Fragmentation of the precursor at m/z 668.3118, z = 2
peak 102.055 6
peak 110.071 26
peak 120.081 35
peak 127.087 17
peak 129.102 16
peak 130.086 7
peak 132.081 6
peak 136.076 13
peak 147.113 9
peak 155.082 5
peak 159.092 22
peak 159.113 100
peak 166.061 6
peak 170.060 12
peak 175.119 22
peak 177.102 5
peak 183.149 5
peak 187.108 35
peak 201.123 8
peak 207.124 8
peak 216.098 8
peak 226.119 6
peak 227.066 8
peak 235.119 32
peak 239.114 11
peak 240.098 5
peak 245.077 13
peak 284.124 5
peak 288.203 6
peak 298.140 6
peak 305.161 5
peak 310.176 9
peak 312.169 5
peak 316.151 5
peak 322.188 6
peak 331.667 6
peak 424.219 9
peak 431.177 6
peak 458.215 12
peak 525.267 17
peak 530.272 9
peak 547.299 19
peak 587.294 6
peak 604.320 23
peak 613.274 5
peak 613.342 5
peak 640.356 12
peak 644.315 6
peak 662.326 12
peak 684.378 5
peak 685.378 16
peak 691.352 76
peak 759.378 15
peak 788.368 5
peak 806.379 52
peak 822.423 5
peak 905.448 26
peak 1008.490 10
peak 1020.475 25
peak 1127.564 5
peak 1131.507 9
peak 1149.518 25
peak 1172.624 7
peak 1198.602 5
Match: SVEDVDSGPGAFR
Posterior probability: 0.99
Error: -0.9 ppm
Matched intensity: 59%
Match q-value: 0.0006
Neutral mass: 1334.609 Da
Termini: one end was not made by the enzyme
Residues whose order the peaks leave open: S1-V2, P9-A11
Fragment annotation:
peak 102.055 6 = imm(E)
peak 110.071 26 = ?
peak 120.081 35 = imm(F)
peak 127.087 17 = internal GP-CO
peak 129.102 16 = ?
peak 130.086 7 = ?
peak 132.081 6 = ?
peak 136.076 13 = ?
peak 147.113 9 = ?
peak 155.082 5 = internal GP
peak 159.092 22 = ?
peak 159.113 100 = a2
peak 166.061 6 = ?
peak 170.060 12 = ?
peak 175.119 22 = y1
peak 177.102 5 = ?
peak 183.149 5 = ?
peak 187.108 35 = b2
peak 201.123 8 = ?
peak 207.124 8 = ?
peak 216.098 8 = ?
peak 226.119 6 = internal PGA
peak 227.066 8 = internal ED-H2O
peak 235.119 32 = ?
peak 239.114 11 = ?
peak 240.098 5 = ?
peak 245.077 13 = internal ED
peak 284.124 5 = ?
peak 288.203 6 = ?
peak 298.140 6 = b3-H2O
peak 305.161 5 = y2-NH3
peak 310.176 9 = ?
peak 312.169 5 = ?
peak 316.151 5 = b3
peak 322.188 6 = y2
peak 331.667 6 = ?
peak 424.219 9 = ?
peak 431.177 6 = b4
peak 458.215 12 = ?
peak 525.267 17 = ?
peak 530.272 9 = y5-NH3
peak 547.299 19 = y5
peak 587.294 6 = y6-NH3
peak 604.320 23 = y6
peak 613.274 5 = ?
peak 613.342 5 = ?
peak 640.356 12 = ?
peak 644.315 6 = ?
peak 662.326 12 = ?
peak 684.378 5 = ?
peak 685.378 16 = ?
peak 691.352 76 = y7
peak 759.378 15 = ?
peak 788.368 5 = y8-H2O
peak 806.379 52 = y8
peak 822.423 5 = ?
peak 905.448 26 = y9
peak 1008.490 10 = ?
peak 1020.475 25 = y10
peak 1127.564 5 = ?
peak 1131.507 9 = y11-H2O
peak 1149.518 25 = y11
peak 1172.624 7 = ?
peak 1198.602 5 = ?

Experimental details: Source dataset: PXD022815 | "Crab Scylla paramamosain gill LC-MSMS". This one is from Scylla paramamosain. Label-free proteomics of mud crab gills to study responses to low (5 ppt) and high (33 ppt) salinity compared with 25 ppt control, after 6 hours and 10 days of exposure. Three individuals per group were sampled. Protein digestion was performed with trypsin. The mass spectrometer used was Orbitrap Fusion Lumos, with HCD as the fragmentation method.